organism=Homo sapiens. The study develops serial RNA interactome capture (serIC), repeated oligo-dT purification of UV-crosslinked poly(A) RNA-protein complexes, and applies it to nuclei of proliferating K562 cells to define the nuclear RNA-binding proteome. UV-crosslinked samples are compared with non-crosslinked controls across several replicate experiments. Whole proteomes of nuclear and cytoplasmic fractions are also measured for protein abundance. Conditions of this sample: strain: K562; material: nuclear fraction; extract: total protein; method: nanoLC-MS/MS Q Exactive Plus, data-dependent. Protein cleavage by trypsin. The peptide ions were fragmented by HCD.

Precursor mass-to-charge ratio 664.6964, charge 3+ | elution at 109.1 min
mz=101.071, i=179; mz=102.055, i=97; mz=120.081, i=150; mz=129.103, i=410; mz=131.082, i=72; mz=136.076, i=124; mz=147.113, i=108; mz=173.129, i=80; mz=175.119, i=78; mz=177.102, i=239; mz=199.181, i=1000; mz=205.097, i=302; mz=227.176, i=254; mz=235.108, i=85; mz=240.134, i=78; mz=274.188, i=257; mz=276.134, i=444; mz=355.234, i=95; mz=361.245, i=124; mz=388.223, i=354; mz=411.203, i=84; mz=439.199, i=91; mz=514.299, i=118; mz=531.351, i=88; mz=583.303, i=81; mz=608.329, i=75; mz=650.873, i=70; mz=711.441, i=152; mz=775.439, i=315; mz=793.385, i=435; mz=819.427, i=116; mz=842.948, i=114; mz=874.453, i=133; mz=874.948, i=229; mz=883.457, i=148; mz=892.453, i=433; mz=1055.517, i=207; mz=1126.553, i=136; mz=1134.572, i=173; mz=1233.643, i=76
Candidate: LIQFEKVTEEPM(+15.99)GITLK, 0.99
Measured neutral mass: 1991.067 Da | Order taken from the database: F4-K6, T8-E10, P11-M12, G13-I14, T15-L16
Fragment matches:
- 101.071: imm Q
- 102.055: imm E
- 120.081: imm F
- 129.103: y1-H2O
- 147.113: y1
- 199.181: a2
- 227.176: b2
- 276.134: internal-QF
- 355.234: b3
- 361.245: y3
- 388.223: y7++
- 531.351: y5
- 711.441: y7-CH4SO
- 775.439: y7
- 819.427: y14++
- 874.453: y15-H2O++
- 874.948: y15-NH3++
- 883.457: y15++
- 1134.572: y10
- 1233.643: y11